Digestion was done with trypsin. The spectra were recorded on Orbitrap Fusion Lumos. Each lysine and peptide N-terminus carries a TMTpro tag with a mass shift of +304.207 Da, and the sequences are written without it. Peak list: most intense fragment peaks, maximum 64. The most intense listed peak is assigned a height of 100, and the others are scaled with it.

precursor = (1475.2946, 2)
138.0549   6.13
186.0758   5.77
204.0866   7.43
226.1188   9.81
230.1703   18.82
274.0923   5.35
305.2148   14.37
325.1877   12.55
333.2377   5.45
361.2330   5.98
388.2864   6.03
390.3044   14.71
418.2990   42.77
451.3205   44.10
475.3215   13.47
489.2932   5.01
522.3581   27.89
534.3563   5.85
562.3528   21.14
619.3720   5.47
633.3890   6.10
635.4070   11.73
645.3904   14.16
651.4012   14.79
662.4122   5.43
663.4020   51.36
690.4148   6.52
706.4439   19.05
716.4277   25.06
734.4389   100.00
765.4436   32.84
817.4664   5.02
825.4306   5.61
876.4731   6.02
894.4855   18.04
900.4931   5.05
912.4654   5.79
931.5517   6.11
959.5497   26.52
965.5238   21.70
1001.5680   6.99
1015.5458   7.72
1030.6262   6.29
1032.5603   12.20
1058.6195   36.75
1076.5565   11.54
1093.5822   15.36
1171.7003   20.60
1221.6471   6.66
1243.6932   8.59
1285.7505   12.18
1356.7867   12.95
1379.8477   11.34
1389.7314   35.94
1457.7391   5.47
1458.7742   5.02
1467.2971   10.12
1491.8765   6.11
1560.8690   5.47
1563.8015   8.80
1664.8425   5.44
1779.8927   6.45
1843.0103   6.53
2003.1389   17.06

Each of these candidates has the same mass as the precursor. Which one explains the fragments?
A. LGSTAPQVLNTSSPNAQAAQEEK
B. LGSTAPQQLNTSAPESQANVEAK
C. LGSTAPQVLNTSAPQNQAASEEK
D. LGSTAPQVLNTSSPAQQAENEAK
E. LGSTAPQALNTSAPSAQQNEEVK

D fits best. Matched b and y ions stand at 15 for A, 9 for B, 12 for C, 21 for D and 7 for E.

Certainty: 0.99
Fragment ions:
| m/z | ion |
|---|---|
| 451.3205 | y1 |
| 522.3581 | y2 |
| 651.4012 | y3 |
| 765.4436 | y4 |
| 894.4855 | y5 |
| 965.5238 | y6 |
| 1093.5822 | y7 |
| 1221.6471 | y8 |
| 1389.7314 | y10 |
| 1563.8015 | y12 |
| 1664.8425 | y13 |
| 418.2990 | b1 |
| 475.3215 | b2 |
| 562.3528 | b3 |
| 663.4020 | b4 |
| 734.4389 | b5 |
| 959.5497 | b7 |
| 1058.6195 | b8 |
| 1171.7003 | b9 |
| 1285.7505 | b10 |
| 1560.8690 | b13 |
| 633.3890 | y3-H2O |
| 876.4731 | y5-H2O |
| 1076.5565 | y7-NH3 |
| 645.3904 | b4-H2O |
| 716.4277 | b5-H2O |
| 390.3044 | a1 |
| 534.3563 | a3 |
| 635.4070 | a4 |
| 706.4439 | a5 |
| 931.5517 | a7 |
| 1030.6262 | a8 |
| 226.1188 | int. PQ |
| 325.1877 | int. PQV |
| 305.2148 | cleaved tag |